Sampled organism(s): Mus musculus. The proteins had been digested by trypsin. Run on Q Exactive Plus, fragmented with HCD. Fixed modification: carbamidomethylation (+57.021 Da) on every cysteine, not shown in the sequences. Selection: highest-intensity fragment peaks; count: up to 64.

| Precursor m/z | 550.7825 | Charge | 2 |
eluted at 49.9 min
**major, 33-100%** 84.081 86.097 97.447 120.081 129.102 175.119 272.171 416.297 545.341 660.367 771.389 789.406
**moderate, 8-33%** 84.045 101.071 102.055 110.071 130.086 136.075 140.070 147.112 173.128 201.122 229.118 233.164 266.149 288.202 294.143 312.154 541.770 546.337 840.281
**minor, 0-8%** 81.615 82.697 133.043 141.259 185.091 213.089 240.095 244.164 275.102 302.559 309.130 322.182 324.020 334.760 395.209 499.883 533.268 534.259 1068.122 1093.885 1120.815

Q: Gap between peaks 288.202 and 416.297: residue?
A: A residue mass of 128.095, that of lysine (K), matches the observed gap of 128.095.

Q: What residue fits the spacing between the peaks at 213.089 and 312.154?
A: Gap 99.065: valine (V), residue mass 99.068.

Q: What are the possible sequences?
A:
  [-17.0265]-QTVEDEKLR [very high, 99%]

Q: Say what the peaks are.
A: a1 (84.05); immonium K-NH3 (84.08); immonium L/I (86.10); immonium Q (101.07); immonium E (102.06); int(TV-CO) (173.13); y1 (175.12); a2 (185.09); int(TV) (201.12); b2 (213.09); int(VE) (229.12); y2 (288.20); b3-H2O (294.14); b3 (312.15); y6++ (395.21); y3 (416.30); prec-H2O++ (541.77); y4 (545.34); y5 (660.37); y6-H2O (771.39); y6 (789.41)